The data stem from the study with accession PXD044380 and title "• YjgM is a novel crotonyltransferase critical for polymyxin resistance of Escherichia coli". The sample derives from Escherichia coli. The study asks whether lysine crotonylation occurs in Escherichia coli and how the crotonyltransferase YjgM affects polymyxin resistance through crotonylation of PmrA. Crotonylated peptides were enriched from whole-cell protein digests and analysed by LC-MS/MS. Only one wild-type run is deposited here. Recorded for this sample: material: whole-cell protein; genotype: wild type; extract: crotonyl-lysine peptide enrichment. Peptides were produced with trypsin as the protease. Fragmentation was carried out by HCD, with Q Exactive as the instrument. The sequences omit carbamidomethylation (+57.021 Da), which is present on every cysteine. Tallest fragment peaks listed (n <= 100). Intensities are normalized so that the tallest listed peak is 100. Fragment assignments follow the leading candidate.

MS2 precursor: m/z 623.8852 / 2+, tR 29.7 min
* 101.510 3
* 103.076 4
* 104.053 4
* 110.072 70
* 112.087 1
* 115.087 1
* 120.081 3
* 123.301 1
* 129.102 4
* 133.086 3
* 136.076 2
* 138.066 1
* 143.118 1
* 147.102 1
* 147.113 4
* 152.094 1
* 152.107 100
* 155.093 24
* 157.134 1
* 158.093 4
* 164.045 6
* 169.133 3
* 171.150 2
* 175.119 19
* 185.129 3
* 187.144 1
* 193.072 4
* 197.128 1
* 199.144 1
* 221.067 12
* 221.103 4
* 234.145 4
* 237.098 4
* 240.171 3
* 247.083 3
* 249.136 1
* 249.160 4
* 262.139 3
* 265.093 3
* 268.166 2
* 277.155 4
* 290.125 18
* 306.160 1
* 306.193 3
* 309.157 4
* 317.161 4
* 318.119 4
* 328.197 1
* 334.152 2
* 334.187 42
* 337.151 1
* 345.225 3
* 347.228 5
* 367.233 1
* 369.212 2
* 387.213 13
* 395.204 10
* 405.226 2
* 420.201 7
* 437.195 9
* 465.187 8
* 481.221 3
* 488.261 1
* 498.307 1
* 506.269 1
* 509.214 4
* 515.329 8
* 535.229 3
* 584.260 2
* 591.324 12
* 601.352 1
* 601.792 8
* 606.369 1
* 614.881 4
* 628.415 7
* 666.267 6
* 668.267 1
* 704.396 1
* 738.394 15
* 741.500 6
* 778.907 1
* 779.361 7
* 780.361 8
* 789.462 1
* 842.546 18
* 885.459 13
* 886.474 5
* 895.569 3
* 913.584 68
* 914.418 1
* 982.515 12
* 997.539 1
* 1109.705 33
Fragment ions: 175.12 [y1 +R] | 345.23 [y3 +GL] | 515.33 [y5 +GL] | 628.42 [y6 +L] | 741.50 [y7 +L] | 842.55 [y8 +T] | 913.58 [y9 +A] | 1109.71 [y10 +K[+68.0262]] | 334.19 [b2 +HK[+68.0262]] | 405.23 [b3 +A] | 506.27 [b4 +T] | 789.46 [b7 +LLG] | 158.09 [y1-NH3] | 328.20 [y3-NH3] | 498.31 [y5-NH3] | 895.57 [y9-H2O] | 317.16 [b2-NH3] | 387.21 [b3-H2O] | 488.26 [b4-H2O] | 601.35 [b5-H2O] | 306.19 [a2] | 614.88 [precursor-H2O++] | 240.17 [internal-K[+68.0262]A-CO] | 268.17 [internal-K[+68.0262]A] | 369.21 [internal-K[+68.0262]AT] | 110.07 [Imm-H] | 112.09 [Imm-R-NH3]
Interpretation: HK[+68.0262]ATLLGLGLR
Estimated probability: 99%
PTMs: crotonylation on K2 | Formula: C57H99N17O14 | Monoisotopic mass: 1245.7557 Da | Precursor error: +0.1 ppm | Bonds covered: 9 of 10 | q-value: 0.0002 | From protein: Large ribosomal subunit protein uL30 (rpmD, P0AG53) | Position in protein: 20-30 | Protein's organism: Escherichia coli